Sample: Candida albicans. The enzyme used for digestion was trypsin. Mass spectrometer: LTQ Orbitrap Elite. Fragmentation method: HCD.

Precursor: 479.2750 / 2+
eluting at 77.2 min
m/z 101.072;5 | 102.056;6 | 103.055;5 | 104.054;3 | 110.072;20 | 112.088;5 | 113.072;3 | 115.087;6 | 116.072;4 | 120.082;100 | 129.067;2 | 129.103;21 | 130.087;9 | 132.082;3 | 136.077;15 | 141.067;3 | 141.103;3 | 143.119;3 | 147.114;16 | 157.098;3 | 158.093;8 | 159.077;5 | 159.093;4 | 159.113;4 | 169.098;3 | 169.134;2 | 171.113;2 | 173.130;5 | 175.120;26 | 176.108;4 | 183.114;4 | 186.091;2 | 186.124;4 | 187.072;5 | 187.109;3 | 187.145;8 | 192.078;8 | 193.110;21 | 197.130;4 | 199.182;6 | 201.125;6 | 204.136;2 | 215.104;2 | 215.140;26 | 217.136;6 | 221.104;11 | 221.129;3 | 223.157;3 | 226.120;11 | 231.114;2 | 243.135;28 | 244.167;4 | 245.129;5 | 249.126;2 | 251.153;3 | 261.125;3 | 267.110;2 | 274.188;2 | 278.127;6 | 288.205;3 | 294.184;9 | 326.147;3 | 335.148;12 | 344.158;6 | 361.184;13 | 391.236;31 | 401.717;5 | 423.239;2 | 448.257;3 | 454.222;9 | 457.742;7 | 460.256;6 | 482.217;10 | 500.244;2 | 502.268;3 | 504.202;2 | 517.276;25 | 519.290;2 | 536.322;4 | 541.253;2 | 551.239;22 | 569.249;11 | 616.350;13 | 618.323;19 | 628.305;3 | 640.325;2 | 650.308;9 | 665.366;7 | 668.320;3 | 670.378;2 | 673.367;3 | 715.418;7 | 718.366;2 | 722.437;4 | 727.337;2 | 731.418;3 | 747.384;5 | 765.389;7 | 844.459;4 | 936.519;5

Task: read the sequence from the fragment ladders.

Given a precursor m/z of 479.2750 and a charge of 2+, the neutral mass equals 956.535 Da.

y series, C-terminal end first, starting from the mass of water plus a proton (19.018):
y1 147.114: +128.096 = K
y2 294.184: +147.070 = F
y3 391.236: +97.052 = P
y5 616.350: +225.114 = perhaps P + Q (order unknown)
y6 715.418: +99.068 = V
y7 844.459: +129.041 = E
Beyond the last y ion, up to the whole peptide (MH+): 113.08 = L/I

Sequence with mass gaps: LEV<gap 225.114>PFK. L = Leu or Ile.

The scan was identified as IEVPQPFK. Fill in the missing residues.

The gap of 225.114 is PQ, calculated 225.111.
Whole peptide: calculated 956.533 Da, measured 956.535.

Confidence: 0.99
Matched peaks:
immonium Q	101.072
immonium E	102.056
immonium F	120.082
y1-18	129.103
y1-17	130.087
y1	147.114
a2	215.140
b2	243.135
y2	294.184
y3	391.236
y4-17	502.268
y5	616.350
y6	715.418
y7	844.459